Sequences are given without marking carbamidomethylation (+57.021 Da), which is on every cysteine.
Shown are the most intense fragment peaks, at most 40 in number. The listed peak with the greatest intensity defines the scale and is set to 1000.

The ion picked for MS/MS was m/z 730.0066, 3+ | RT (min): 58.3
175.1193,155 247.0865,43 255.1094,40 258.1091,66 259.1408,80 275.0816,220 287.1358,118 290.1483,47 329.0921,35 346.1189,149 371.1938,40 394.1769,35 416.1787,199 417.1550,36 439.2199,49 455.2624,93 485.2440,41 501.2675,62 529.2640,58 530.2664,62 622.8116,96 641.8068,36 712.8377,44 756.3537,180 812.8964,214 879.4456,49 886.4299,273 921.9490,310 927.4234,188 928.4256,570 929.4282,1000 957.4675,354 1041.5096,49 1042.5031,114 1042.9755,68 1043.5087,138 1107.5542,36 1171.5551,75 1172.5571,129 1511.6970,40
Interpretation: NCAAFLSESQDRIQEYEK (confidence 0.90)
PTMs: only the fixed ones | Theoretical neutral mass: 2186.9902 Da | Matched intensity: 36% | Bond coverage: 7 of 17 | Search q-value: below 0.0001 | Observed mass: 2186.998 Da | Order taken from the database: N1-C2, E8-E15, Y16-K18
Annotation:
a2: 247.09
b2: 275.08
int. AAF: 290.15
b3-NH3: 329.09
b3: 346.12
int. IQE: 371.19
b4: 417.16
y3: 439.22
y11^2: 712.84
y12^2: 756.35
y13^2: 812.90
y14^2: 886.43
y15^2: 921.95
y16^2: 957.47
y12: 1511.70

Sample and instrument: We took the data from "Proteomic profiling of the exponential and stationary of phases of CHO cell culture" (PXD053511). Sample source (organism): Cricetulus griseus. The sample: strain: CHO-K1GS (non-antibody producing); material: cell pellet; medium: CD FortiCHO with 4 mM L-glutamine; treatment: cycloheximide before harvest; dose: 100 µg/ml for 5 min; time: 96 h (exponential phase). The digest was prepared with trypsin. Instrument and fragmentation method: Orbitrap Eclipse, HCD.